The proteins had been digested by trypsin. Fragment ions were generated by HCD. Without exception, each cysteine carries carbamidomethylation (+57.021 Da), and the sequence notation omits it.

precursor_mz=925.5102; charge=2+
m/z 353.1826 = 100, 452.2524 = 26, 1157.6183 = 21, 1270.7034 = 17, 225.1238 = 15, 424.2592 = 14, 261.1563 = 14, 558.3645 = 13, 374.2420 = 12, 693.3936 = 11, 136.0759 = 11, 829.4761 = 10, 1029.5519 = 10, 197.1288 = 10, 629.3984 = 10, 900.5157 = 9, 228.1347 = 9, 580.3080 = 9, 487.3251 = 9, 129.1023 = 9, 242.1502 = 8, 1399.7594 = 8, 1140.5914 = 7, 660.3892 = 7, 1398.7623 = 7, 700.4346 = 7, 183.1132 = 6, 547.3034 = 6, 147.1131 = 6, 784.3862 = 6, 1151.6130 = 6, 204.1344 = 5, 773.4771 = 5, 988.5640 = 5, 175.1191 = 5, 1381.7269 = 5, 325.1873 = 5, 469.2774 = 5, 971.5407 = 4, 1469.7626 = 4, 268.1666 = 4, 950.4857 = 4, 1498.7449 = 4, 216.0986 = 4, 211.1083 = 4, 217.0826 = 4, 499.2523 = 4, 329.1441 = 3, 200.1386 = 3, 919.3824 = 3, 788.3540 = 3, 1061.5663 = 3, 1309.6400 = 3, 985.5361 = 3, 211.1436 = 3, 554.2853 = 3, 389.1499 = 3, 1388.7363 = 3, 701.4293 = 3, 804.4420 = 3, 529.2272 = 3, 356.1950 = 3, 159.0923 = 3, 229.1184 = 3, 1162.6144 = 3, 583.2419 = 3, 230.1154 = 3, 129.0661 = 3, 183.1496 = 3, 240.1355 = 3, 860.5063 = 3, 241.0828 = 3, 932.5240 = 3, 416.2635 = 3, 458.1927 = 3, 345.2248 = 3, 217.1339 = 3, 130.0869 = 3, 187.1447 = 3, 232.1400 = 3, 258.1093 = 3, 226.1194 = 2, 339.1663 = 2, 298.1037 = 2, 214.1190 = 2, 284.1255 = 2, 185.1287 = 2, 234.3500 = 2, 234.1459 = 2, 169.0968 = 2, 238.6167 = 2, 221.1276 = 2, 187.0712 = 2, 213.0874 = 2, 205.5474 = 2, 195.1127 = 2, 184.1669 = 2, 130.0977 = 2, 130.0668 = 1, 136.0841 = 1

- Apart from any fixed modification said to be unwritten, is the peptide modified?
  Affirmative: cyclisation to pyroglutamate on the N-terminus.

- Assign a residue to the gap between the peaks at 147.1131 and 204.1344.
  They sit 57.0213 apart, and that matches glycine (G) (residue mass 57.0215).

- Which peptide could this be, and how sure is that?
  [-17.0265]-QLQVQIQEAEAAALLGGK
Match confidence: near certain

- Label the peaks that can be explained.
  y1 (147.1131), y2 (204.1344), y3 (261.1563), y4 (374.2420), y5 (487.3251), y6 (558.3645), y7 (629.3984), y8 (700.4346), y9 (829.4761), y10 (900.5157), y11 (1029.5519), y12 (1157.6183), y13 (1270.7034), y14 (1398.7623), b2 (225.1238), b3 (353.1826), b4 (452.2524), b5 (580.3080), b6 (693.3936), y1-18 (129.1023), y1-17 (130.0869), y12-17 (1140.5914), y14-17 (1381.7269), y16-18^2+ (804.4420), a2 (197.1288), a3 (325.1873), a4 (424.2592), internal-AL (185.1287), internal-QV-28 (200.1386), internal-AAA (214.1190), internal-QV (228.1347), internal-QE-28 (230.1154), internal-LQ (242.1502), internal-QE (258.1093), internal-QEA (329.1441), internal-QVQ (356.1950), internal-QEAE (458.1927), internal-LQVQ (469.2774), internal-QIQE (499.2523), y14 iso1 (1399.7594)

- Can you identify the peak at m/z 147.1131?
  You are looking at y1 at m/z 147.1131, which corresponds to the last residue (K), charge 1+.

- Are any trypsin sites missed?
  No missed cleavages.